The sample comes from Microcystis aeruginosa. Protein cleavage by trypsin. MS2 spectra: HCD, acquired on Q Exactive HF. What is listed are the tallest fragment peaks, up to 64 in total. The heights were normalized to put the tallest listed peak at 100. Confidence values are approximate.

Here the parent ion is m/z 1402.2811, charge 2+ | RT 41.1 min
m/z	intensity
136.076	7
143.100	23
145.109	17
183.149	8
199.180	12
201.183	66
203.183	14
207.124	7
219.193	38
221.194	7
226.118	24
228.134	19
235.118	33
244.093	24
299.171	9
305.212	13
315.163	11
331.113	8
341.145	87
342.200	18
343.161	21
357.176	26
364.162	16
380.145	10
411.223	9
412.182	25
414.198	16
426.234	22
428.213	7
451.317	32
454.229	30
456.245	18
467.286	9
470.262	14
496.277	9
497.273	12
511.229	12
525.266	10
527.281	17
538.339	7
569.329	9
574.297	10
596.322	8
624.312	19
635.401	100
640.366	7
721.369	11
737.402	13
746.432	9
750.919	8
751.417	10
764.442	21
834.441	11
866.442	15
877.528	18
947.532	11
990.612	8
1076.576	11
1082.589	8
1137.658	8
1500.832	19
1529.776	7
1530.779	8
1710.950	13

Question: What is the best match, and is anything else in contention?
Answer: LLDAGVAPQDIPLPHEFILEPSK(+304.21) [confident]

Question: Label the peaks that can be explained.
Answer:
- a2, 199.180
- AGV internal, 228.134
- DAG internal, 244.093
- AGVA internal, 299.171
- intact tag, 305.212
- PQD internal, 341.145
- b3, 342.200
- DAGV internal, 343.161
- QDI internal, 357.176
- PHE internal, 364.162
- APQD internal, 412.182
- y1, 451.317
- PQDI internal, 454.229
- b5, 470.262
- PHEF internal, 511.229
- b6, 569.329
- PLPHE internal, 574.297
- PHEFI internal, 624.312
- y3, 635.401
- b7, 640.366
- PLPHEF internal, 721.369
- y4-H2O, 746.432
- y4, 764.442
- y5, 877.528
- y6, 990.612
- y16++, 1082.589
- y10, 1500.832

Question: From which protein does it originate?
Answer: Photosystem I P700 chlorophyll a apoprotein A1 (psaA, B0JUY0), residues 224 to 246.

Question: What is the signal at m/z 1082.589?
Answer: The m/z 1082.589 peak is y16++, meaning the last 16 residues (PQDIPLPHEFILEPSK), charge 2+.